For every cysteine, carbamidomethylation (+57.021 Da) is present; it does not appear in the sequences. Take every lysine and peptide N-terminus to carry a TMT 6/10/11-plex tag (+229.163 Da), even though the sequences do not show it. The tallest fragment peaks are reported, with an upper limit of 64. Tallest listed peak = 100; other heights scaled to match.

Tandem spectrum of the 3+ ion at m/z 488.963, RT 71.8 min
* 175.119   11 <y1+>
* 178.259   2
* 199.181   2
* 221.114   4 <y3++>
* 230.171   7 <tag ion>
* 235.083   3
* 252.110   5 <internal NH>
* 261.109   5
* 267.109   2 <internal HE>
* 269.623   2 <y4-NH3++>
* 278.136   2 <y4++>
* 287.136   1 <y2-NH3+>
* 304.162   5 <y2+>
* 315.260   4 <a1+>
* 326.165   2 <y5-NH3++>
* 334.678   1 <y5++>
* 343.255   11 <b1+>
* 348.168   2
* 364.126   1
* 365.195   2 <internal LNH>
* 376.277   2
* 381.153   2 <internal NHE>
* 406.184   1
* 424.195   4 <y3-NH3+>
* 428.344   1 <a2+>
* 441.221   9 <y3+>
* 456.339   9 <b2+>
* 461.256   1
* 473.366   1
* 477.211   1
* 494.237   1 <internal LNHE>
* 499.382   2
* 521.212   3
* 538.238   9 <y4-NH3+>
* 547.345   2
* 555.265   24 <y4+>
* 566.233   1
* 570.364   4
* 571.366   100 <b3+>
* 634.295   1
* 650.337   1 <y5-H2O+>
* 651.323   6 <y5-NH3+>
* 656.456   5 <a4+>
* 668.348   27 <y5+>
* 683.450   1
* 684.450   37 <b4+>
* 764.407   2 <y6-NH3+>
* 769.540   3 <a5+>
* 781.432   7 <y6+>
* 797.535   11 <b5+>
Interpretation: LLDLLLNHER (secure, 99%)
Chemical formula: C63[13C]4H114N17[15N]O18
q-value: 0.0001
Observed mass: 1463.867 Da

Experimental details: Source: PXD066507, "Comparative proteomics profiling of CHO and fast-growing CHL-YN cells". Sampled organism(s): Cricetulus griseus. Sample conditions: tmt channels: CHO-K1-IgG cells, CHL-YN-IgG cells, lung tissue (triplicates); fraction: 24. Protease: trypsin. Fragment spectra were generated by HCD and measured on Orbitrap Fusion Lumos.